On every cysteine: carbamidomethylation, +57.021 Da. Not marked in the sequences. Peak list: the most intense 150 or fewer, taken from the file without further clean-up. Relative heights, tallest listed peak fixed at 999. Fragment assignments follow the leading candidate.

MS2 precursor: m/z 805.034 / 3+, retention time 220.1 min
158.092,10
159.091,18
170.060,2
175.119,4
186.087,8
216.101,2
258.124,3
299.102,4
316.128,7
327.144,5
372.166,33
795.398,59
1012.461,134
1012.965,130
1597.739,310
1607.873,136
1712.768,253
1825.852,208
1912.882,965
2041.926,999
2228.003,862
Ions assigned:
m/z 158.092: a2
m/z 159.091: Imm-W
m/z 175.119: y1
m/z 186.087: b2
m/z 258.124: AW internal
m/z 316.128: WE internal
m/z 372.166: b3
m/z 795.398: y7
m/z 1012.461: y18-H2O^2
m/z 1012.965: y18-H2O^2 M+1
m/z 1597.739: y14
m/z 1712.768: y15
m/z 1825.852: y16
m/z 1912.882: y17
m/z 2041.926: y18
m/z 2228.003: y19
Call: NAWESLDSESERVDEYSLGAR, 90%
Modified residues: none | Theoretical neutral mass: 2412.0830 Da | Bond coverage: 8 of 20 | Species: Physcomitrium patens | Precursor neutral mass: 2412.080 Da

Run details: The sample under study is from Physcomitrium patens. Peptides were generated by digestion with trypsin. Spectra were acquired on LTQ Orbitrap Velos.